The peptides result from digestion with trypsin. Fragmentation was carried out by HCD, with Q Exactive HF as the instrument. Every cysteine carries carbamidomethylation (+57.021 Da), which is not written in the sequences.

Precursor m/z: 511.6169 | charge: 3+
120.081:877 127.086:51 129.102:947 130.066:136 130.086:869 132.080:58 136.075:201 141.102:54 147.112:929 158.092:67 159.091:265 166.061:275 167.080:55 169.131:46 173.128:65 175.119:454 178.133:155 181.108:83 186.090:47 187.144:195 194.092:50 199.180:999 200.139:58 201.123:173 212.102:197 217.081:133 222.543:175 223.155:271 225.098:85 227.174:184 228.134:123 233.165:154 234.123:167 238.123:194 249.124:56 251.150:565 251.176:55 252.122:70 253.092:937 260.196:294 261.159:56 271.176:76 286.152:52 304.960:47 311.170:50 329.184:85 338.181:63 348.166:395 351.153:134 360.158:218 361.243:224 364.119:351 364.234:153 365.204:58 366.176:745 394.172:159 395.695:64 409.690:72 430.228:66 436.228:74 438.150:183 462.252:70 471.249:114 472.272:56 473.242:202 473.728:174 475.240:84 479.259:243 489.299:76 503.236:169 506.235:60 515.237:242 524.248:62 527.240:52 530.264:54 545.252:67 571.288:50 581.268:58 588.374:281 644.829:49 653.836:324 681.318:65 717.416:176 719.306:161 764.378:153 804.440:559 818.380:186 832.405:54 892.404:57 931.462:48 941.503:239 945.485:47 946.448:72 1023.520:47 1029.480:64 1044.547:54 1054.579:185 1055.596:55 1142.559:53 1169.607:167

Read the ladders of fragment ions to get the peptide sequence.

With a charge of 3+, the precursor at m/z 511.6169 amounts to 1531.829 Da as a neutral molecule.

y ladder (C-terminus first), start = water + proton (19.018):
y1 147.112: +128.094 = K
y2 260.196: +113.084 = L/I
y3 361.243: +101.047 = T
y4 489.299: +128.056 = Q
y5 588.374: +99.075 = V
y6 717.416: +129.042 = E
y7 804.440: +87.024 = S
y8 941.503: +137.063 = H
y9 1054.579: +113.076 = L/I
y10 1169.607: +115.028 = D
Last y ion to MH+: 363.23 = a gap that this step does not resolve

We read the b series from the N-terminus, starting from a proton (1.007):
b2 227.174: +226.167 = a mass that would fit L/I + L/I
b3 364.234: +137.060 = H
b4 479.259: +115.025 = D
b? 945.485: +466.226 = a gap that this step does not resolve
b? 1044.547: +99.062 = V

Together the steps give [gap 226.167]HDLHSEVQTLK, with each open stretch written as its mass. Leu and Ile weigh the same, so both are written L.

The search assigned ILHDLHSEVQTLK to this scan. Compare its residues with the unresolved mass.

IL accounts for the 226.167 gap (calc. 226.168).
Whole peptide: calculated 1531.836 Da, measured 1531.829.

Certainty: confident
Peak identities:
129.102	y1-H2O
130.086	y1-NH3
147.112	y1
199.180	a2
227.174	b2
260.196	y2
338.181	internal LHS
361.243	y3
364.234	b3
365.204	b6++
366.176	internal LHD
436.228	y11+++
462.252	y8-H2O++
471.249	y8++
472.272	y4-NH3
473.242	b8++
479.259	b4
489.299	y4
503.236	internal HDLH
588.374	y5
644.829	y11-H2O++
653.836	y11++
717.416	y6
804.440	y7
941.503	y8
945.485	b8
1044.547	b9
1054.579	y9
1169.607	y10